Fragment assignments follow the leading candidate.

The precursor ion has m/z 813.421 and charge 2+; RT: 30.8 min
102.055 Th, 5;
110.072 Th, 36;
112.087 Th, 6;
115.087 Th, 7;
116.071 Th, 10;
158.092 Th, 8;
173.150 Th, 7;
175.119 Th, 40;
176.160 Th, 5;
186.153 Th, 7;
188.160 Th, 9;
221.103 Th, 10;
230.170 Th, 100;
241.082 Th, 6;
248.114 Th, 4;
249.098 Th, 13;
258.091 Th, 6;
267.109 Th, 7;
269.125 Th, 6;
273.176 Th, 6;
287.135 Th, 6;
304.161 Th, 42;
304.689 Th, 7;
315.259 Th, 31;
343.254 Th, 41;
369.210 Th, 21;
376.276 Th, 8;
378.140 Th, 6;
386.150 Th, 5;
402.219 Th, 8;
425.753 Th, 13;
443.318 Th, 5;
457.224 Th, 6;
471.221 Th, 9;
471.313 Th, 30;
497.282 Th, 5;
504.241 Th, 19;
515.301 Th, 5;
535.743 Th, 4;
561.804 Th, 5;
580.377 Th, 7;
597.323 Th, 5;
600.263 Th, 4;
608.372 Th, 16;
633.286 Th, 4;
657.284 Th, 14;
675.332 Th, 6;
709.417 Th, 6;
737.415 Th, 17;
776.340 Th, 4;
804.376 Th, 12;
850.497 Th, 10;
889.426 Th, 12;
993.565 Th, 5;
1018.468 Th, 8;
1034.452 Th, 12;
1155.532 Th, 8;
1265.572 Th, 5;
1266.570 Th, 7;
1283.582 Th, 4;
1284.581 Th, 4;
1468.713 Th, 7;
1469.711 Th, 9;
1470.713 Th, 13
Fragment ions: y_1 at 175.119 | y_2 at 304.161 | y_4 at 504.241 | y_5 at 633.286 | y_6 at 776.340 | y_7 at 889.426 | y_8 at 1018.468 | y_9 at 1155.532 | y_10 at 1283.582 | b_1 at 343.254 | b_2 at 471.313 | b_3 at 608.372 | b_4 at 737.415 | b_5 at 850.497 | b_5++ at 425.753 | b_6 at 993.565 | b_6++ at 497.282 | b_7++ at 561.804 | b_8++ at 597.323 | y_1-NH3 at 158.092 | y_2-NH3 at 287.135 | y_10-H2O at 1265.572 | y_10-NH3 at 1266.570 | a_1 at 315.259 | a_2 at 443.318 | a_3 at 580.377 | a_4 at 709.417 | HE-H2O internal at 249.098 | HE internal at 267.109 | Imm-E at 102.055 | Imm-H at 110.072 | Imm-R-NH3 at 112.087 | tag ion at 230.170 | y_10 iso1 at 1284.581
Candidate: [TMT6plex]-IQHELE[Methyl]EAEER
Probability correct: 45%
Alternative assignments: [TMT6plex]-LQHELE[Methyl]EAEER (45%)
The sequence fits with Ile and with Leu.
Neutral mass: 1624.827 Da

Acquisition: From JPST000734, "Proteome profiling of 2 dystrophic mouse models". Organism(s): Mus musculus. Sample details: strain: C57BL/6 background; material: tibialis anterior muscle; health: mixed: healthy and Duchenne muscular dystrophy models; multiplexed genotypes: wild type, mdx, mdx52 (3 mice each); fraction: IEF fraction 52. Protein cleavage by trypsin. MS instrument: Q Exactive | fragmentation: HCD.